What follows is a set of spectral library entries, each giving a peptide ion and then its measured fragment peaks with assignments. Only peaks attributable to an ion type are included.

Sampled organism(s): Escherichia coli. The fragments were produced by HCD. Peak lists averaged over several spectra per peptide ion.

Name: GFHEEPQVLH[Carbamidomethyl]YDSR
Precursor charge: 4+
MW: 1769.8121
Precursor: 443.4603
(136.0768,16) Y immonium
(158.0938,10) y1-NH3
(175.1209,35) y1
(177.1036,11) a2
(245.1273,6) y2-NH3
(262.1533,100) y2
(324.1454,14) b3-H2O
(341.2205,10) internal QVL
(342.1587,17) b3
(367.6683,16) y5^2+
(377.1809,5) y3
(378.1423,7) internal HEE-H2O
(396.1572,6) internal HEE
(407.2450,5) internal VLH[Carbamidomethyl]
(424.2114,7) y6^2+
(438.2710,4) internal PQVL
(453.1912,12) b4-H2O
(471.2021,13) b4
(473.1815,11) internal H[Carbamidomethyl]YD
(473.7431,10) y7^2+
(529.2623,8) y8-NH3^2+
(540.2470,27) y4
(582.2329,4) b5-H2O
(586.2661,6) internal LH[Carbamidomethyl]YD
(600.2457,23) b5
(734.3279,17) y5
(847.4156,7) y6
How sure: 0.99

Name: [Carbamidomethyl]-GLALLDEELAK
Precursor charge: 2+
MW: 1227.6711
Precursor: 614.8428
(86.0976,29) L/I immonium
(87.0566,3) a1
(102.0559,2) E immonium
(129.1035,7) y1-H2O
(130.0872,2) y1-NH3
(147.1144,4) y1
(157.1348,4) internal LA-CO
(185.1301,4) internal LA
(200.1411,100) a2
(201.1256,1) y2-NH3
(218.1522,5) y2
(228.1363,36) b2
(245.0793,2) internal DE
(259.0941,1) internal EE
(271.1795,2) a3
(298.2153,1) internal LAL
(299.1738,26) b3
(331.2362,6) y3
(354.1671,1) internal EEL-H2O
(358.1640,1) internal LDE
(372.1811,2) internal EEL
(374.1232,5) internal DEE
(412.2584,3) b4
(413.2445,1) internal ALLD
(442.2704,1) y4-H2O
(460.2797,5) y4
(487.2063,5) internal LDEE
(571.3164,1) y5-H2O
(572.2981,1) y5-NH3
(589.3230,6) y5
(704.3528,10) y6
(817.4360,14) y7
(930.5218,11) y8
(1001.5591,22) y9
How sure: 0.99

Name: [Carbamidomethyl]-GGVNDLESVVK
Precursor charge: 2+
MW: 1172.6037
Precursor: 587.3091
(84.0455,12) E-H2O immonium
(84.0820,14) K-NH3 immonium
(86.0976,68) L/I immonium
(87.0566,20) a1
(102.0563,10) E immonium
(129.1033,34) y1-H2O
(130.0874,13) y1-NH3
(144.0778,26) a2
(147.1142,21) y1
(157.0981,4) internal GV
(172.0730,100) b2
(214.1201,4) internal VN
(230.0789,4) internal ND
(243.1470,5) a3
(246.1838,14) y2
(271.1428,11) b3
(343.1633,5) internal NDL
(345.2544,3) y3
(432.2858,12) y4
(500.2106,3) b5
(561.3276,11) y5
(674.4102,10) y6
(789.4420,11) y7
(886.4592,4) y8-NH3
(903.4863,28) y8
(1002.5468,6) y9
How sure: 0.99

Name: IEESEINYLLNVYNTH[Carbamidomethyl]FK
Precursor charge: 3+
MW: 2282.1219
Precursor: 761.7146
(215.1407,100) a2
(243.1362,73) b2
(277.1561,8) y2-NH3
(294.1828,10) y2
(312.1576,10) internal SEI-H2O
(330.1707,13) internal SEI
(372.1855,18) b3
(433.7169,6) y6^2+
(441.2027,8) b4-H2O
(488.2702,29) y3
(490.2655,21) internal LNVY
(573.2472,12) internal YNTH[Carbamidomethyl]
(589.3150,8) y4
(703.3486,14) y5
(849.4006,11) y6-NH3
(866.4240,55) y6
(965.4952,19) y7
(1062.5294,10) y8-NH3
(1079.5291,41) y8
(1192.6196,32) y9
(1305.6967,24) y10
(1468.7565,9) y11
(1582.7817,12) y12
How sure: 0.99